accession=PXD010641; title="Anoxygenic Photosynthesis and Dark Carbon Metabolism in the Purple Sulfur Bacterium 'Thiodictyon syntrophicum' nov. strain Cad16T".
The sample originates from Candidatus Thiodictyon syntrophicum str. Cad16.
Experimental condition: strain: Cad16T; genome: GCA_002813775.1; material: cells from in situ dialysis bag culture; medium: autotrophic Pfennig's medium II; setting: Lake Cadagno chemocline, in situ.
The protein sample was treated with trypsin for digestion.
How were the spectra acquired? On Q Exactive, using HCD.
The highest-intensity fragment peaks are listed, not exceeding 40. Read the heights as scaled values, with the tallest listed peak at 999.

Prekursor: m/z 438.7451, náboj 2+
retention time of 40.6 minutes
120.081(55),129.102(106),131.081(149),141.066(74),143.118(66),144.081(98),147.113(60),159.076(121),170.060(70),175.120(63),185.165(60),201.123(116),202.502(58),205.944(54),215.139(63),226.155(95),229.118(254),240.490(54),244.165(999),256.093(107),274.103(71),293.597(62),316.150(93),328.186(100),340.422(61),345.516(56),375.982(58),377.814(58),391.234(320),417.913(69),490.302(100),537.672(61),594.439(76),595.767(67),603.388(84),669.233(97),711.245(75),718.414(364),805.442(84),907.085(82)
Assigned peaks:
mz,ion
120.081,imm. F
129.102,y1-H2O
131.081,a2
141.066,b2-H2O
147.113,y1
159.076,b2
201.123,internal-DI-CO
226.155,y2-H2O
229.118,internal-DI
244.165,y2
256.093,b3-H2O
274.103,b3
316.150,internal-SDI
328.186,internal-DIV
391.234,y3
490.302,y4
603.388,y5
718.414,y6
805.442,y7
Possible peptides: {"ASDIVFPK": "99%"}
Monoisotopic mass: 875.4753 Da
Explained intensity: 70%
Cleavages seen: 7 of 7
Protein match: PLD phosphodiesterase domain-containing protein (THSYN_13705, A0A2K8U8H4)
Location: 634-641